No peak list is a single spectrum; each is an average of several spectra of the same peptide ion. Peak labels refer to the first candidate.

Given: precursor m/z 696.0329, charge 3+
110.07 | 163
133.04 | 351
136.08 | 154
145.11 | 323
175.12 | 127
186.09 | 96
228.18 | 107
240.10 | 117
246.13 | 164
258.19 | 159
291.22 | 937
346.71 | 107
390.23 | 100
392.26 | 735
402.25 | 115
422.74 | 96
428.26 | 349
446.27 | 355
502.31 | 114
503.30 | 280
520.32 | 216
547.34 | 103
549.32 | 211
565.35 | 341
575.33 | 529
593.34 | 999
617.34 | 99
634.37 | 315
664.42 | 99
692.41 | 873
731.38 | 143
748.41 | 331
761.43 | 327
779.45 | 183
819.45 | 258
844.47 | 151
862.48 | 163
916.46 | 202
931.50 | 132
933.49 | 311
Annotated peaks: y1+ 291.22, y2+ 392.26, y3+ 520.32, y4+ 634.37, y5+ 748.41, y6+ 819.45, y7+ 933.49, b1+ 258.19, b3+ 446.27, b4+ 593.34, b5+ 692.41, b6+ 779.45, y3-H2O+ 502.31, y3-NH3+ 503.30, y4-NH3+ 617.34, y5-NH3+ 731.38, y7-NH3+ 916.46, b3-H2O+ 428.26, b4-H2O+ 575.33, b6-H2O+ 761.43, b7-H2O+ 862.48, a4+ 565.35, a5+ 664.42, int NA 186.09, imm. C(cam) 133.04, intact tag 145.11
Candidate sequences:
  [iTRAQ4plex]-LSTFVSTC[Carbamidomethyl]INANNQTK[iTRAQ4plex], probability 0.99
Elemental formula: C83[13C]6H148N24[15N]2O29S

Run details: The sample analysed here came from Plasmodium falciparum. The peptide ions were fragmented by HCD.